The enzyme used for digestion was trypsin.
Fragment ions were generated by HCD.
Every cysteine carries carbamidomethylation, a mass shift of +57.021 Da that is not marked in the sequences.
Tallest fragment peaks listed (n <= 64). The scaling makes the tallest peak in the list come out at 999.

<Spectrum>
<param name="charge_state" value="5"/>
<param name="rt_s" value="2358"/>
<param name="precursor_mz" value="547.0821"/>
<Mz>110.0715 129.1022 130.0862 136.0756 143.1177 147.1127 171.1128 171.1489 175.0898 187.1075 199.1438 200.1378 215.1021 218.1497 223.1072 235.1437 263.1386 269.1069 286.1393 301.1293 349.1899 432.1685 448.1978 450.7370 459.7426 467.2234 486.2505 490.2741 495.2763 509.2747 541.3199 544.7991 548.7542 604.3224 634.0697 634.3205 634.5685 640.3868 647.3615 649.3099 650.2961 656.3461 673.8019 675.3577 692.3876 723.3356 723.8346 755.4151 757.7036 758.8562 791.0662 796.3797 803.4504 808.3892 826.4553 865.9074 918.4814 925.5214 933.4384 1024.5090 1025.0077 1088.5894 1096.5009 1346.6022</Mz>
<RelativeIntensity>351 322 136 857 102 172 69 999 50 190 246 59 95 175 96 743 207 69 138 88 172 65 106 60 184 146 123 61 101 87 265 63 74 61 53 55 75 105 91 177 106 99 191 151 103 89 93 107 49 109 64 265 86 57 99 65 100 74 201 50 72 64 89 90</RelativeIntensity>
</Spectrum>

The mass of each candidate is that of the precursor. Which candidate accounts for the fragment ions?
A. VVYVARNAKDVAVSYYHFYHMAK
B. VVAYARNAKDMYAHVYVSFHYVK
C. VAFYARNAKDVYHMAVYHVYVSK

A, peptide VVYVARNAKDVAVSYYHFYHMAK. b and y ions matched to peaks: 18 for A, 5 for B and 2 for C.

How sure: high
Annotated peaks:
- a2, 171.15
- imm(Y), 136.08
- int VY-CO, 235.14
- imm(H), 110.07
- y1-H2O, 129.10
- y6, 796.38
- b2, 199.14
- int VY, 263.14
- y7, 933.44
- y10 2+, 673.80
- int VS, 187.11
- y5, 649.31
- y2, 218.15
- y1, 147.11
- y3, 349.19
- y7 2+, 467.22
- int DVA, 286.14
- y1-NH3, 130.09
- y4, 486.25
- y12 2+, 758.86
- int YHF, 448.20
- int VA-CO, 143.12
- int DV, 215.10
- y11 2+ 13C, 723.83
- y10, 1346.60
- y11 2+, 723.34
- y8, 1096.50
- int YH, 301.13
- y8 2+, 548.75
- int VA, 171.11
- int HM, 269.11
- int YHM, 432.17
- y14 2+, 865.91
- int YVAR, 490.27
- y2-H2O, 200.14
- y13 2+, 808.39
- y19 3+, 757.70